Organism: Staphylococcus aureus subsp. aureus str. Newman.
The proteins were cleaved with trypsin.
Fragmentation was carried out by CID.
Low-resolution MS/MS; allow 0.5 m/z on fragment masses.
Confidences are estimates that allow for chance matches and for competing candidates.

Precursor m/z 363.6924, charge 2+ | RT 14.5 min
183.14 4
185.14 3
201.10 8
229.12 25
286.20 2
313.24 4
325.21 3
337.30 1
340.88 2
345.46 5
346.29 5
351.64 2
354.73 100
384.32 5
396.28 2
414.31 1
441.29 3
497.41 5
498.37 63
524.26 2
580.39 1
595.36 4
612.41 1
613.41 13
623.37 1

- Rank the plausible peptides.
  LDGGAQR(+10.01) (secure)

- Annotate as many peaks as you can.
  y1+ 185.14; y2+ 313.24; y3+ 384.32; y4+ 441.29; y5+ 498.37; y6+ 613.41; b2+ 229.12; b3+ 286.20; y6-H2O+ 595.36; b4-H2O+ 325.21; b5-H2O+ 396.28; b6-H2O+ 524.26; a2+ 201.10; parent-H2O++ 354.73

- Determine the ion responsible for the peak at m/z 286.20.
  Identity of m/z 286.20: b3+ - the first 3 residues (LDG), charge 1+.

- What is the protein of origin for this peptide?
  Glyceraldehyde-3-phosphate dehydrogenase (gapA, P0A038), residues 228 to 234 (not unique: other genes encoding it, 10).

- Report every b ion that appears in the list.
  b2 and b3.

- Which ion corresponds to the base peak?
  Peak m/z 354.73 -> parent-H2O++: the whole peptide after loss of water.